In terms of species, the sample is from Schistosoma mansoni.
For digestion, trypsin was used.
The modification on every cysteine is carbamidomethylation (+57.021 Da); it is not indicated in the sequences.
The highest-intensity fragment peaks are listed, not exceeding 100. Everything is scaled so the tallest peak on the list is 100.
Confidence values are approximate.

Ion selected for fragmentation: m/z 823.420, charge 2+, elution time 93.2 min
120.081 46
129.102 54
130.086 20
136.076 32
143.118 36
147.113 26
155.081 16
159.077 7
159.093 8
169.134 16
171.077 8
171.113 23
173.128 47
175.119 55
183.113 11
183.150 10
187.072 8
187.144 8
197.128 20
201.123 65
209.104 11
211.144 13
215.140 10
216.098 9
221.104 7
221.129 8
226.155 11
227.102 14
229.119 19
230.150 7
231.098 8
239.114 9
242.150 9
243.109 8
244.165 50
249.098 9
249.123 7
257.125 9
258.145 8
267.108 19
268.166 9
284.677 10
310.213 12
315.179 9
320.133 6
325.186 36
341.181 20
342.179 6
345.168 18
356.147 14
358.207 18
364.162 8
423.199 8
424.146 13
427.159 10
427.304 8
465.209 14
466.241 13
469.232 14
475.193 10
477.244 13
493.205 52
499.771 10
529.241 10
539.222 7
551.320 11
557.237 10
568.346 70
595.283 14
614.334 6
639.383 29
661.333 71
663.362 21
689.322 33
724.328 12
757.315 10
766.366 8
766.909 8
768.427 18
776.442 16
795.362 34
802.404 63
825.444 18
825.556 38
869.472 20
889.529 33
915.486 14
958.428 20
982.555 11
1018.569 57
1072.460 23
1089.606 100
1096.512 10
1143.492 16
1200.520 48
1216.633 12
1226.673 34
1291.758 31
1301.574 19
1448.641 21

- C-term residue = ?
  R, arginine.

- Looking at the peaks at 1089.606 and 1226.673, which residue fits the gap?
  The residue mass of histidine (H) is 137.059, which matches the gap of 137.067.

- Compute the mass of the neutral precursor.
  1644.825 Da; that is (m/z − 1.00728) times 2.

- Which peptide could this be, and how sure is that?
  SSGSTHAELINNLFR - 0.99

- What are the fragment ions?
  - imm. F, 120.08
- y1, 175.12
- a6, 529.24
- b6-18, 539.22
- b6, 557.24
- y5, 663.36
- b8, 757.32
- y6, 776.44
- y7, 889.53
- y8, 1018.57
- y9, 1089.61
- y10, 1226.67

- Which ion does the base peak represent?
  The ion y9 gives the peak at m/z 1089.606; it corresponds to the last 9 residues (AELINNLFR), charge 1+.

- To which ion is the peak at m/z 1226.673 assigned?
  m/z 1226.673 is assigned as y10, that is, the last 10 residues (HAELINNLFR), charge 1+.

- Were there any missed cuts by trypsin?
  No site was missed.

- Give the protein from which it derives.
  Protein-L-isoaspartate O-methyltransferase (A0A3Q0KGC9), residues 5 to 19; it is shared, with other genes numbering 2.